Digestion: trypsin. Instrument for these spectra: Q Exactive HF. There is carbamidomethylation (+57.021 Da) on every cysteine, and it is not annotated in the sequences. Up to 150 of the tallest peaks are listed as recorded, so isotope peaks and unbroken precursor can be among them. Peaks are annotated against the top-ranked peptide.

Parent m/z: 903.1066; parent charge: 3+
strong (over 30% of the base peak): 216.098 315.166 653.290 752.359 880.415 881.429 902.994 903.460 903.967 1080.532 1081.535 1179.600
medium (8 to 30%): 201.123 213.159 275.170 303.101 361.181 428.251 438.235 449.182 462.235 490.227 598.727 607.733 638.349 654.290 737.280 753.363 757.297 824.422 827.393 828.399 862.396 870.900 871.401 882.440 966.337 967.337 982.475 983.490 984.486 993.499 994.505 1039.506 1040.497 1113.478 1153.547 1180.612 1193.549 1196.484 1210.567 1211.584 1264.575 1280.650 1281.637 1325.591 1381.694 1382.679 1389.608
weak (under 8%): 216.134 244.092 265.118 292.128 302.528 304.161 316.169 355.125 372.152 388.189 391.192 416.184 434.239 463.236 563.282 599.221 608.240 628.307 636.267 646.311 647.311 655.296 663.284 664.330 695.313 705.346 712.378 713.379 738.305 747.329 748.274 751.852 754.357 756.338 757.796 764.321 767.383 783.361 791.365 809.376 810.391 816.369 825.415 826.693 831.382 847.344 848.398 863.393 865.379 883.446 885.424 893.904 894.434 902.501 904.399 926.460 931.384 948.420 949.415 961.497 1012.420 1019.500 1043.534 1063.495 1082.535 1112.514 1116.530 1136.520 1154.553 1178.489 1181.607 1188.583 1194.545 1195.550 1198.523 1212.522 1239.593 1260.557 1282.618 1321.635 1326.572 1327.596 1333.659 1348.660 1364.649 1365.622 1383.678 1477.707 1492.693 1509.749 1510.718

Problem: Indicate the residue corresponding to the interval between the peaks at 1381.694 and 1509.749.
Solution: They sit 128.055 apart, and that matches glutamine (Q) (residue mass 128.059).

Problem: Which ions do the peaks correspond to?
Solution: 304.161 [y2 +ER] | 361.181 [y3 +G] | 490.227 [y4 +E] | 653.290 [y5 +Y] | 752.359 [y6 +V] | 1080.532 [y9 +TIN] | 1179.600 [y10 +V] | 1280.650 [y11 +T] | 1381.694 [y12 +T] | 1509.749 [y13 +Q] | 216.098 [b2 +SQ] | 315.166 [b3 +V] | 462.235 [b4 +F] | 563.282 [b5 +T] | 664.330 [b6 +T] | 827.393 [b7 +Y] | 636.267 [y5-NH3] | 809.376 [b7-H2O] | 434.239 [a4] | 201.123 [TV internal] | 244.092 [QD internal] | 265.118 [TY internal] | 292.128 [YQ internal] | 372.152 [QDQ internal] | 428.251 [VTIN internal] | 316.169 [b3 isotope] | 463.236 [b4 isotope] | 654.290 [y5 isotope] | 655.296 [y5 2nd isotope] | 753.363 [y6 isotope] | 828.399 [b7 isotope] | 1081.535 [y9 isotope] | 1082.535 [y9 2nd isotope] | 1180.612 [y10 isotope] | 1181.607 [y10 2nd isotope]

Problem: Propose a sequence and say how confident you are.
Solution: SQVFTTYQDQQTTVTINVYEGER, high

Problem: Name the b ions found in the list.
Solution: b2, b3, b4, b5, b6 and b7.